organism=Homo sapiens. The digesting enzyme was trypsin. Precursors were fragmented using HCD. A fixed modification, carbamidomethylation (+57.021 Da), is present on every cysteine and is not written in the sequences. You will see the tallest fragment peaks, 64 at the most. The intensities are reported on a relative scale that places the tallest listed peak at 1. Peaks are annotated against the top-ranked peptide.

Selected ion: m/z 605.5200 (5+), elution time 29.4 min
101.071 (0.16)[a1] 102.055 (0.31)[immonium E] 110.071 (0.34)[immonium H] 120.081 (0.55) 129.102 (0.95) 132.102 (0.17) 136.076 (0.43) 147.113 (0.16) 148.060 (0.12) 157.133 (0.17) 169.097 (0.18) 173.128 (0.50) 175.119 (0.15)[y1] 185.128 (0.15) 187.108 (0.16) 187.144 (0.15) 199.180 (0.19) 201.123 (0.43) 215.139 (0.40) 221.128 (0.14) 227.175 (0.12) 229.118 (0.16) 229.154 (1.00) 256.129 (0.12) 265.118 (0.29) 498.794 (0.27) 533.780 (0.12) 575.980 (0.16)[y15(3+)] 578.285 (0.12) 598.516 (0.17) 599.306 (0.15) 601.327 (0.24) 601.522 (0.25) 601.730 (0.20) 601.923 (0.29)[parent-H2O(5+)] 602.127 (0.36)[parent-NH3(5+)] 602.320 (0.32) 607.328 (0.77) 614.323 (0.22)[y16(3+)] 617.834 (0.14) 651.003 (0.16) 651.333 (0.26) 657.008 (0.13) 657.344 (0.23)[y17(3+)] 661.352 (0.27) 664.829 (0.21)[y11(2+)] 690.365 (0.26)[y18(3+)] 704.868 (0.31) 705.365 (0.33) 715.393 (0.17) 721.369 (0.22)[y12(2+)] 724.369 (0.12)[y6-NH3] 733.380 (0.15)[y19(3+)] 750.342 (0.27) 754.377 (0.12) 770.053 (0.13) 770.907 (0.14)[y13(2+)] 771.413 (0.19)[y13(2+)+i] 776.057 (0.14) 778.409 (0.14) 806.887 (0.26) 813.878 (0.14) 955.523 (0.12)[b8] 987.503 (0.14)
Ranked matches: {"QVRTIVEEVQ(+0.98)DGKVISSREQVHQTTR": "45%", "QVRTIVEEVQDGKVISSREQVHQTTR picked at isotope +1": "40%"}
Species: Homo sapiens